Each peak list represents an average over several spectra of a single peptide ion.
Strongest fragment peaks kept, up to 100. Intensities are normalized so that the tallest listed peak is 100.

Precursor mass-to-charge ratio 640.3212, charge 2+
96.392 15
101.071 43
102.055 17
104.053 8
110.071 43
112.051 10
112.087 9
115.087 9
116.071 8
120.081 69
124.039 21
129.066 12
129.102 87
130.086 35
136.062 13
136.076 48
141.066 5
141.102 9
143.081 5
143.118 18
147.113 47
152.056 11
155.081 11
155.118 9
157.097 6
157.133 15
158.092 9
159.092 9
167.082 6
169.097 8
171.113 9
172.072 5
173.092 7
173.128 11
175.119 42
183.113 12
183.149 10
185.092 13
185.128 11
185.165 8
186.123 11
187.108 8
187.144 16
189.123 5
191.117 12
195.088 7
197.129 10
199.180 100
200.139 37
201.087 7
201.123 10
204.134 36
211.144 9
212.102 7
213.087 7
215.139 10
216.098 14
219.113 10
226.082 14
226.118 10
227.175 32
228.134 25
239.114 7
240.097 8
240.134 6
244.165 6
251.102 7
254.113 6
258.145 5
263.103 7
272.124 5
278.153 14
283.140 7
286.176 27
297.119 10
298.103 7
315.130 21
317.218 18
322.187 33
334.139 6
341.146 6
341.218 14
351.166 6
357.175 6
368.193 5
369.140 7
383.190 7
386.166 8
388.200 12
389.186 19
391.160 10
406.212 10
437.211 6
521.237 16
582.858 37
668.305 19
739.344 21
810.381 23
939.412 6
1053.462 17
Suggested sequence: LLNEAAFDQMK, probability 99%
Modified residues: none; Formula: C56H90N14O18S; Matched intensity: 42%; Bonds covered: 9 of 10
Peaks accounted for: 101.071 immonium Q, 102.055 immonium E, 104.053 immonium M, 120.081 immonium F, 129.102 y1-H2O, 130.086 y1-NH3, 147.113 y1, 199.180 a2, 227.175 b2, 254.113 internal EAA-H2O, 272.124 internal EAA, 278.153 y2, 297.119 internal NEA-H2O, 315.130 internal NEA, 334.139 internal AFD, 341.218 b3, 357.175 internal LNE, 386.166 internal NEAA, 388.200 y3-H2O, 389.186 y3-NH3, 391.160 internal FDQ, 406.212 y3, 521.237 y4, 668.305 y5, 739.344 y6, 810.381 y7, 1053.462 y9

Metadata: Sample organism: Escherichia coli. Ions fragmented via HCD.